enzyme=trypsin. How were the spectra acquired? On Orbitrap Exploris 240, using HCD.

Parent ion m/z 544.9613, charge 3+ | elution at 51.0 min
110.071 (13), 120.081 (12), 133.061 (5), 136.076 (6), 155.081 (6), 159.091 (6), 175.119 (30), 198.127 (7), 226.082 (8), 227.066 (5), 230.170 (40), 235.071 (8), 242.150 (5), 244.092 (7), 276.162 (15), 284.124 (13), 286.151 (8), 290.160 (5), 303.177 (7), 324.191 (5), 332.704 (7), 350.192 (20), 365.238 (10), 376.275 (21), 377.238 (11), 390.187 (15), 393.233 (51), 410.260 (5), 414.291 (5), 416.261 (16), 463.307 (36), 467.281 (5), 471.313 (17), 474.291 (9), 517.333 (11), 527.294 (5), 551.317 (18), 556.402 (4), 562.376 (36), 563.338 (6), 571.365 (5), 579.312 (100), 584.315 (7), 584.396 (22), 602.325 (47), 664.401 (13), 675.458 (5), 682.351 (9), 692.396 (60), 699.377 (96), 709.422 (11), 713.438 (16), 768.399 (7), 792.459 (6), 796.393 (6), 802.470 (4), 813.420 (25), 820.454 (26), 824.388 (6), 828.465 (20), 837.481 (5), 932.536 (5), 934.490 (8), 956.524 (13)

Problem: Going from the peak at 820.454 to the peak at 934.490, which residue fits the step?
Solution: It works out to 114.036, which fits asparagine (N) (residue mass 114.043).

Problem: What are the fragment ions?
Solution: 175.119 is y1 +R, 303.177 is y2 +Q, 416.261 is y3 +L, 602.325 is y5 +GE, 699.377 is y6 +P, 350.192 is y6(2+), 813.420 is y7 +N, 393.233 is b1 +[+229.1629]-Y, 579.312 is b2 +W, 692.396 is b3 +L, 820.454 is b4 +Q, 934.490 is b5 +N, 286.151 is y2-NH3, 527.294 is y4-H2O, 584.315 is y5-H2O, 682.351 is y6-NH3, 796.393 is y7-NH3, 365.238 is a1, 551.317 is a2, 664.401 is a3, 792.459 is a4, 155.081 is internal PG, 242.150 is internal LQ, 284.124 is internal PGE, 136.076 is Imm-Y, 159.091 is Imm-W, 230.170 is whole tag

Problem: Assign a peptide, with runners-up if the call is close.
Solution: [+229.1629]-YWLQNPGELQR
Confidence: 0.99

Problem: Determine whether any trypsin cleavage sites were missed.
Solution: Zero missed sites.

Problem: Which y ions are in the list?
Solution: y1, y2, y3, y5, y6 and y7.

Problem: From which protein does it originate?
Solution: N-acyl-aromatic-L-amino acid amidohydrolase (carboxylate-forming) (Acy3, Q91XE4), residues 33 to 43.